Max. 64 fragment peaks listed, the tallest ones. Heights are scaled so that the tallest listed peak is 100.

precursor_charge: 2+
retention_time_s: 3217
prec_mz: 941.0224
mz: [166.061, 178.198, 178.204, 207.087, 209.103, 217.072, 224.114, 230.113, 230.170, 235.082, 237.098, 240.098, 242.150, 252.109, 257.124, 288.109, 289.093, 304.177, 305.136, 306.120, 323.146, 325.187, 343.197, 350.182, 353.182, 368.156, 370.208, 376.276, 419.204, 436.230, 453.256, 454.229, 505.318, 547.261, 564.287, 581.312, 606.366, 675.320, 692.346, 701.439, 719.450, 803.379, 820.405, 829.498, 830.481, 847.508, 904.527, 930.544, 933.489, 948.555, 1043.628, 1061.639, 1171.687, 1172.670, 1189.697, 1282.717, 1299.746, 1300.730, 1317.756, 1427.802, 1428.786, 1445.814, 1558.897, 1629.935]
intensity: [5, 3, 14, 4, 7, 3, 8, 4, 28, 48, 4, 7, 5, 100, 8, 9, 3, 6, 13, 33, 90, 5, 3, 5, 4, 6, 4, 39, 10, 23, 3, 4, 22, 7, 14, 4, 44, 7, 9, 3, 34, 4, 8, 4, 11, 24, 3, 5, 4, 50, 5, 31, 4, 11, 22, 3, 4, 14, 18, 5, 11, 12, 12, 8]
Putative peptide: NHALQQQLTQLTEK(tmt) (confidence 0.99)
Modifications: a TMT 6/10/11-plex tag on K14
Calculated monoisotopic mass: 1880.0319 Da
Precursor error: -0.9 ppm
Bonds covered: 12 of 13
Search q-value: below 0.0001
Residues whose order the peaks leave open: N1-H2
Fragment annotation: 376.276 = y_1, 505.318 = y_2, 606.366 = y_3, 719.450 = y_4, 847.508 = y_5, 948.555 = y_6, 1061.639 = y_7, 1189.697 = y_8, 1317.756 = y_9, 1445.814 = y_10, 1558.897 = y_11, 1629.935 = y_12, 252.109 = b_2, 323.146 = b_3, 436.230 = b_4, 564.287 = b_5, 692.346 = b_6, 820.405 = b_7, 933.489 = b_8, 701.439 = y_4-H2O, 829.498 = y_5-H2O, 830.481 = y_5-NH3, 930.544 = y_6-H2O, 1043.628 = y_7-H2O, 1171.687 = y_8-H2O, 1172.670 = y_8-NH3, 1299.746 = y_9-H2O, 1300.730 = y_9-NH3, 1427.802 = y_10-H2O, 1428.786 = y_10-NH3, 235.082 = b_2-NH3, 305.136 = b_3-H2O, 306.120 = b_3-NH3, 419.204 = b_4-NH3, 547.261 = b_5-NH3, 675.320 = b_6-NH3, 803.379 = b_7-NH3, 224.114 = a_2, 209.103 = internal-HA, 230.113 = internal-TQ, 242.150 = internal-LQ, 257.124 = internal-QQ, 325.187 = internal-QLT-H2O, 343.197 = internal-QLT, 370.208 = internal-LQQ, 230.170 = tag ion

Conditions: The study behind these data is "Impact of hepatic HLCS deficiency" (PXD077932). Organism(s): Mus musculus. Recorded for this sample: run type: fraction series; material: liver; genotype: Hlcs floxed; time: 24 h fasted; tmt mix: eGFP-injected control and iCre-injected Hlcs liver knockout; fraction: 13. Proteins were cut into peptides with trypsin. Acquisition: HCD on Orbitrap Fusion Lumos.